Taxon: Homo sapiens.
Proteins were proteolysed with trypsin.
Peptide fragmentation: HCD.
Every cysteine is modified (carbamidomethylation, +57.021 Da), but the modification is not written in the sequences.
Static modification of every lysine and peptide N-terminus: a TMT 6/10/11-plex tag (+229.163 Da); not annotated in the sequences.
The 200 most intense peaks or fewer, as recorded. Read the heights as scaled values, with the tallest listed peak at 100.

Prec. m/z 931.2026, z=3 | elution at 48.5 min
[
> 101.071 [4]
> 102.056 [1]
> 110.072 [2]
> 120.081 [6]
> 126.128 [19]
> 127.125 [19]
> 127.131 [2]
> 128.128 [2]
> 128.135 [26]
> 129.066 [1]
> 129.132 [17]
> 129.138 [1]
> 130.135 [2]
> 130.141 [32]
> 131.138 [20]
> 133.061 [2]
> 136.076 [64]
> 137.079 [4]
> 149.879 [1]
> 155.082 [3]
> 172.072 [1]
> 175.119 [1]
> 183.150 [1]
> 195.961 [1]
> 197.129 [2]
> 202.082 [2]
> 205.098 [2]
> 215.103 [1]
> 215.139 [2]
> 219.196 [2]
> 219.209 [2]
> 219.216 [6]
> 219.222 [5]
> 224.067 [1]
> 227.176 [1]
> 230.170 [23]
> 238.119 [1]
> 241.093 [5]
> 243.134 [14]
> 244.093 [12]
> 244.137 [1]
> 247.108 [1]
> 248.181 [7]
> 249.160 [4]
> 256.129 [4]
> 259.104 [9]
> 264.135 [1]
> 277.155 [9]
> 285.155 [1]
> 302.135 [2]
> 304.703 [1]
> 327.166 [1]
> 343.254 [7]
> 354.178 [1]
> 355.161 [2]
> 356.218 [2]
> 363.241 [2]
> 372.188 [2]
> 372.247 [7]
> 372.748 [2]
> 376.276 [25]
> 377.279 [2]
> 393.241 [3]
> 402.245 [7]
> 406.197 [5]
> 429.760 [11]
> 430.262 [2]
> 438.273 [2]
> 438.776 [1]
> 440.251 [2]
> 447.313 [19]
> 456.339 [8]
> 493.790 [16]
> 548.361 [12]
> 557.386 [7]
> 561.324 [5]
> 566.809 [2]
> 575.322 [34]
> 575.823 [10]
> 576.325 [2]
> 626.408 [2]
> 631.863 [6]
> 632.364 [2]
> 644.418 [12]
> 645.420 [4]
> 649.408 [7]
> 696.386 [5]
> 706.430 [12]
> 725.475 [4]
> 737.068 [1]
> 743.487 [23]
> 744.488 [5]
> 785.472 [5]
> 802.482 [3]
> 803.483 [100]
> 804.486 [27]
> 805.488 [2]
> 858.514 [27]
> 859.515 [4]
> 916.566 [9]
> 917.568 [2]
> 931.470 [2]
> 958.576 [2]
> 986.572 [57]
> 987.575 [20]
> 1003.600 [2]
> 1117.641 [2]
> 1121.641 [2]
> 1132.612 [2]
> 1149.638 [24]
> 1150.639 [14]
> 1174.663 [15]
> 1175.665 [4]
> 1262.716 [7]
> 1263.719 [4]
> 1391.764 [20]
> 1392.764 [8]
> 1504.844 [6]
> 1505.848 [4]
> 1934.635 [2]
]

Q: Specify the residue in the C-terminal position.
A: Lysine, K.

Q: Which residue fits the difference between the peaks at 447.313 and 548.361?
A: The step is 101.048; threonine (T) has residue mass 101.048 and matches it.

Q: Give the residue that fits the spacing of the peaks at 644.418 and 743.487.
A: gap=99.069; residue=valine (V); residue mass=99.068

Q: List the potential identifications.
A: ILTSVDQYLELIGNSLPGTTAK
Assignment confidence: 99%
Competing matches: none

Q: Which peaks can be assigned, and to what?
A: 101.071 is immonium Q, 102.056 is immonium E, 126.128 is tag reporter, 127.125 is tag reporter, 127.131 is tag reporter, 128.128 is tag reporter, 128.135 is tag reporter, 129.132 is tag reporter, 129.138 is tag reporter, 130.135 is tag reporter, 130.141 is tag reporter, 131.138 is tag reporter, 136.076 is immonium Y, 137.079 is immonium Y iso1, 155.082 is PG internal, 172.072 is GN internal, 197.129 is LT-H2O internal, 202.082 is NS internal, 215.103 is VD internal, 215.139 is LT internal, 227.176 is LI internal, 230.170 is cleaved tag, 238.119 is PGT-H2O internal, 241.093 is GNS-H2O internal, 243.134 is LE internal, 244.093 is DQ internal, 244.137 is LE internal iso1, 249.160 is YL-CO internal, 256.129 is PGT internal, 259.104 is GNS internal, 277.155 is YL internal, 285.155 is IGN internal, 302.135 is SVD internal, 343.254 is b1, 356.218 is LEL internal, 372.188 is IGNS internal, 376.276 is y1, 377.279 is y1 iso1, 393.241 is y6-H2O^2+, 402.245 is y6^2+, 406.197 is YLE internal, 447.313 is y2, 456.339 is b2, 493.790 is y8-NH3^2+, 548.361 is y3, 557.386 is b3, 626.408 is b4-H2O, 644.418 is b4, 645.420 is b4 iso1, 649.408 is y4, 706.430 is y5, 725.475 is b5-H2O, 743.487 is b5, 744.488 is b5 iso1, 785.472 is y6-H2O, 803.483 is y6, 804.486 is y6 iso1, 805.488 is y6 iso2, 858.514 is b6, 859.515 is b6 iso1, 916.566 is y7, 917.568 is y7 iso1, 958.576 is a7, 986.572 is b7, 987.575 is b7 iso1, 1003.600 is y8, 1117.641 is y9, 1121.641 is a8, 1132.612 is b8-NH3, 1149.638 is b8, 1150.639 is b8 iso1, 1174.663 is y10, 1175.665 is y10 iso1, 1262.716 is b9, 1263.719 is b9 iso1, 1391.764 is b10, 1392.764 is b10 iso1, 1504.844 is b11, 1505.848 is b11 iso1

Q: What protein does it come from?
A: Protein Niban 2 (NIBAN2, Q96TA1), residues 124 to 145.

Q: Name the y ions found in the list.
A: y1, y2, y3, y4, y5, y6, y7, y8, y9 and y10.